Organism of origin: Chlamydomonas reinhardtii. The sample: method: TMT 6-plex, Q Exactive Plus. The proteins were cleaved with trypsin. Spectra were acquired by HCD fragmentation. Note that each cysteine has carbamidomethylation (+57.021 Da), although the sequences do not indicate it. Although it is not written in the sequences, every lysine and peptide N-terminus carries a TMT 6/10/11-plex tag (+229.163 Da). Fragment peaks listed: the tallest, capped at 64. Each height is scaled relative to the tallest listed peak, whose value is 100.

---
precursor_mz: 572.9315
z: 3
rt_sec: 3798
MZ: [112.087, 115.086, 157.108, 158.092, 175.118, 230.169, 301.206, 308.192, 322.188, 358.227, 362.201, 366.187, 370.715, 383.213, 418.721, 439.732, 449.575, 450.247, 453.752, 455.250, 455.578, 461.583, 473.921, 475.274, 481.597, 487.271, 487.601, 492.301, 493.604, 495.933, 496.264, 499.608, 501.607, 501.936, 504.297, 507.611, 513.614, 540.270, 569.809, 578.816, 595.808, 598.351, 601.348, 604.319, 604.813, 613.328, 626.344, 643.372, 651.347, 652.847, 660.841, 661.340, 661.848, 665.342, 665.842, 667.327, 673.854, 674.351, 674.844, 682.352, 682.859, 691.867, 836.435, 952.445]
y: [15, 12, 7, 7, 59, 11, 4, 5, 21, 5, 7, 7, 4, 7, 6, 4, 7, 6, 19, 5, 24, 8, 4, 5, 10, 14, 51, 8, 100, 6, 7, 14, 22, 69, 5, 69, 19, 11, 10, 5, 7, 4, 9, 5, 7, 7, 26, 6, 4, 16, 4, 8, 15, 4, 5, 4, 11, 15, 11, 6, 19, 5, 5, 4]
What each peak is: {"175.118": "y1 +R", "475.274": "y4 +GSR", "301.206": "b1 +A", "358.227": "b2 +G", "487.271": "b3 +E", "643.372": "b4 +R", "322.188": "b4²⁺", "370.715": "b5²⁺ +P", "157.108": "y1-H2O", "158.092": "y1-NH3", "626.344": "b4-NH3", "362.201": "b5-NH3²⁺", "453.752": "b7-H3PO4²⁺", "540.270": "precursor-H3PO4³⁺", "112.087": "immonium R-NH3", "230.169": "cleaved tag"}
Sequence: AGERPPS(ph)AS(ph)GSRR
Conf.: 80%
Could also be: AGERPPS(ph)ASGS(ph)RR 15%
These differ only in where the modification sits.
Source protein: SAM domain-containing protein (CHLRE_01g004550v5, A0A2K3E531)
Protein's organism: Chlamydomonas reinhardtii
Neutral mass: 1715.773 Da